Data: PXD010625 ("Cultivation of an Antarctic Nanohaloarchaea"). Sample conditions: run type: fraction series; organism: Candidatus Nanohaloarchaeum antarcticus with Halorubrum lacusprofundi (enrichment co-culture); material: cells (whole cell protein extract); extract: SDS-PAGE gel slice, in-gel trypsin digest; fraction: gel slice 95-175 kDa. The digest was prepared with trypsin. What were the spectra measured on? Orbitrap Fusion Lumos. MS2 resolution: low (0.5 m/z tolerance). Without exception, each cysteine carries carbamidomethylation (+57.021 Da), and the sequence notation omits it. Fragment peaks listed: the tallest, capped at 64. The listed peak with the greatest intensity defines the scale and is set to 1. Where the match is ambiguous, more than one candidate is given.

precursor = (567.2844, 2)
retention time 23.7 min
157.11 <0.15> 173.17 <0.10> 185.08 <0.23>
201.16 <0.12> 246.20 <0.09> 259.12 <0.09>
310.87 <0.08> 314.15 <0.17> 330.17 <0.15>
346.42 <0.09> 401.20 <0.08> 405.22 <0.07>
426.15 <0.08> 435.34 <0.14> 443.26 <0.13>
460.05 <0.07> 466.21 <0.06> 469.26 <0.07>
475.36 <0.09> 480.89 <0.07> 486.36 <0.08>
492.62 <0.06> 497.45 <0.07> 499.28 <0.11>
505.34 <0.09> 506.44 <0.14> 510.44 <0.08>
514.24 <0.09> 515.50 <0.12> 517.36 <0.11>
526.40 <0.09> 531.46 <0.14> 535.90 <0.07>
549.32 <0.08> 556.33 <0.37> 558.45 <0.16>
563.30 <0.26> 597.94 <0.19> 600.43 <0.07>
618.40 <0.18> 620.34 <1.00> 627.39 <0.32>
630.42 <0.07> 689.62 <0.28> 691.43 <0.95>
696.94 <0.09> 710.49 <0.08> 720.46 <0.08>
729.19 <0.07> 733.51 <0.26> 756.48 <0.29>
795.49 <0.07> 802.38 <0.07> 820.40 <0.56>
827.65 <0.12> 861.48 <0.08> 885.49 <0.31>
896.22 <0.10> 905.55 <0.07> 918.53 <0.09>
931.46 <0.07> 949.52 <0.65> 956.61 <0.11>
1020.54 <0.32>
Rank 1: LAEEAGGAIM(+15.99)R
ID confidence: almost certain
Mods: oxidation on M10
Chemical formula: C46H80N14O17S
Calculated mass: 1132.5547 Da
Matched intensity: 50%
Measured neutral mass: 1132.554 Da
Order taken from the database: I9-R11
Annotated peaks: y3 435.34 | y4 506.44 | y5 563.30 | y6 620.34 | y6++ 310.87 | y7 691.43 | y7++ 346.42 | y8 820.40 | y9 949.52 | y9++ 475.36 | y10 1020.54 | b2 185.08 | b3 314.15 | b4 443.26 | b5 514.24 | y8-H2O 802.38 | y9-H2O++ 466.21 | a7 600.43 | y1-H2O or a2 157.11 | prec-H2O++ 558.45